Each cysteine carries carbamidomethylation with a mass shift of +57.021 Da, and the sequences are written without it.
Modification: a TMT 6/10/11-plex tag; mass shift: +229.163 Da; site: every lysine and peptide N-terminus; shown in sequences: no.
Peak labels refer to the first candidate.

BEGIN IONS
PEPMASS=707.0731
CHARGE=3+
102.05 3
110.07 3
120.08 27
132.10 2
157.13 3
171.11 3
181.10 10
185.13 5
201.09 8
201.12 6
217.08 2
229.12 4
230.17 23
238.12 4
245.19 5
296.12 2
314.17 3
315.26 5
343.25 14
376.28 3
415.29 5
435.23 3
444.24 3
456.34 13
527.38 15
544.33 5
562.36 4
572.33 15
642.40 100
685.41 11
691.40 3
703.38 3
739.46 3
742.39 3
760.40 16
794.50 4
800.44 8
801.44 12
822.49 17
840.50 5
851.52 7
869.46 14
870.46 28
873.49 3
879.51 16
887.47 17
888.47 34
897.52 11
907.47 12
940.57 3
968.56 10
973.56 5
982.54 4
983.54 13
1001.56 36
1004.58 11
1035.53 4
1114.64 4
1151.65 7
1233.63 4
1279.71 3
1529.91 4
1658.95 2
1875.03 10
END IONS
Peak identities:
642.40	b4
120.08	immonium F
230.17	whole tag
822.49	b6-H2O
879.51	b7-H2O
527.38	b3
343.25	b1
456.34	b2
1004.58	y7
897.52	b7
1875.03	b14
968.56	b8
1151.65	y8
201.12	int(DL-CO)
185.13	int(LA)
245.19	y2
840.50	b6
415.29	int(GK)
315.26	a1
544.33	int(GKE)
562.36	int(FGK)
229.12	int(DL)
1529.91	b11
739.46	b5
691.40	int(FGKE)
703.38	int(KETD)
940.57	a8
102.05	immonium E
157.13	int(LA-CO)
1279.71	y10
132.10	y1
217.08	int(TD)
1658.95	b12
Candidate sequences: {"LLADPTGAFGKETDLL": "near certain"}
Elemental formula: C91[13C]8H161N19[15N]2O29
Calculated monoisotopic mass: 2118.1978 Da
Mass error: -0.2 ppm
Bond coverage: 13 of 15
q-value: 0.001
Protein: Peroxiredoxin-5, mitochondrial (PRDX5, P30044)
Species: Homo sapiens
Specificity: one end was not made by the enzyme
Order taken from the database: G10-K11, T13-D14

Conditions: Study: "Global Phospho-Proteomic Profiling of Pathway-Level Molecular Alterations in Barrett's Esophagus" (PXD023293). The sample was prepared from Homo sapiens. Recorded for this sample: material: esophageal biopsy; multiplexed: Barrett's esophagus, paired adjacent normal and non-Barrett's control biopsies. Proteins were proteolysed with trypsin. Acquisition was done on Q Exactive HF-X. The software merged each recognised isotope cluster into one peak at charge 1.